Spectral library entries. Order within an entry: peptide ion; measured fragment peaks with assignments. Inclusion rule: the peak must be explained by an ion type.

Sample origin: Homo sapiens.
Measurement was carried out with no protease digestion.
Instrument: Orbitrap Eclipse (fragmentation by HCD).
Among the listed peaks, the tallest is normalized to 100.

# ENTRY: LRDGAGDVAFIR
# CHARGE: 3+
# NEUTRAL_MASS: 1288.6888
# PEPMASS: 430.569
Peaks
120.079  34% immonium F / 175.118  20% y1 / 253.164  5% b2-NH3 / 271.176  7% y2-NH3 / 288.202  16% y2 / 334.163  6% b7-H2O²⁺ / 343.163  6% b7²⁺ / 389.219  4% y7²⁺ / 435.271  44% y3 / 506.305  69% y4 /
513.272  10% b5 / 570.303  12% b6 / 605.371  8% y5 / 685.325  100% b7 / 756.394  7% a8 / 784.397  10% b8
Match probability: 0.99